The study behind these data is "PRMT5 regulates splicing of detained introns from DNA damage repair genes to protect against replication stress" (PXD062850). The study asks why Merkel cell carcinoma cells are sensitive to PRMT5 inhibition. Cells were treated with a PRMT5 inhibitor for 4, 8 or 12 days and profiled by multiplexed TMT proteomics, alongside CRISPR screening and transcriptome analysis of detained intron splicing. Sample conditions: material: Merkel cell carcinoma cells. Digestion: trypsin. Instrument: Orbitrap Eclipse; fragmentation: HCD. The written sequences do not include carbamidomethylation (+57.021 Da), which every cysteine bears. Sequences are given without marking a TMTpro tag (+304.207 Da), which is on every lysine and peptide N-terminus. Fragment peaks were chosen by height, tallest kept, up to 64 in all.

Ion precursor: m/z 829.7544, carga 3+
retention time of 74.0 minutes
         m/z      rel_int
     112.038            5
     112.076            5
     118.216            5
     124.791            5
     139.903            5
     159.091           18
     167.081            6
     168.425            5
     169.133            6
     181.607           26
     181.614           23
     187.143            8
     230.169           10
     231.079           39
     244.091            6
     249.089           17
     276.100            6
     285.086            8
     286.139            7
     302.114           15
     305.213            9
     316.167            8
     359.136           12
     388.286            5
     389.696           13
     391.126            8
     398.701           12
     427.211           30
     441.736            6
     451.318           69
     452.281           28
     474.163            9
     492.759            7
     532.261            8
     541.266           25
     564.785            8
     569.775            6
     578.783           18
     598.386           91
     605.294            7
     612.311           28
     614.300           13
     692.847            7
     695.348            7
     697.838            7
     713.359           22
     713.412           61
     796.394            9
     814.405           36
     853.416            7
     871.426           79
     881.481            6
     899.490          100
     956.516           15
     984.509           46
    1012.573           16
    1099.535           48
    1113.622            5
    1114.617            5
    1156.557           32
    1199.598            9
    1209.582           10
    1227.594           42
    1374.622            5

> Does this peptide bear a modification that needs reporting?
Yes. To report: oxidation on M10.

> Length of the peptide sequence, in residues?
Number of residues: 16.

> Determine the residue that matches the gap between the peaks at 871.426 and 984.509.
Measured gap 113.083 versus residue mass 113.084: a match to leucine or isoleucine (L/I).

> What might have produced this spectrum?
1) FCTTGIDGAM(ox)TIWDFK [99%]

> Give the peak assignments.
159.091 is imm W | 231.079 is internal M(ox)T-H2O | 244.091 is internal DGA | 249.089 is internal M(ox)T | 276.100 is internal GAM(ox) | 286.139 is internal GID | 302.114 is internal WD | 305.213 is tag ion | 391.126 is internal DGAM(ox) | 441.736 is y(4)-NH3++ | 451.318 is y(1)+ | 452.281 is b(1)+ | 598.386 is y(2)+ | 612.311 is b(2)+ | 695.348 is b(3)-H2O+ | 713.359 is b(3)+ | 713.412 is y(3)+ | 796.394 is b(4)-H2O+ | 814.405 is b(4)+ | 853.416 is b(5)-H2O+ | 871.426 is b(5)+ | 881.481 is y(4)-H2O+ | 899.490 is y(4)+ | 956.516 is a(6)+ | 984.509 is b(6)+ | 1012.573 is y(5)+ | 1099.535 is b(7)+ | 1113.622 is y(6)+ | 1114.617 is y(6)+ iso1 | 1156.557 is b(8)+ | 1199.598 is a(9)+ | 1209.582 is b(9)-H2O+ | 1227.594 is b(9)+ | 1374.622 is b(10)+

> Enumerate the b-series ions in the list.
b1, b2, b3, b4, b5, b6, b7, b8, b9 and b10.

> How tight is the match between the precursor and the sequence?
Error -2.3 ppm vs. calculated m/z 829.7563.

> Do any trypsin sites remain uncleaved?
None were missed.

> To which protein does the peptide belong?
Actin-related protein 2/3 complex subunit 1A (ARPC1A, Q92747), residues 343 to 358.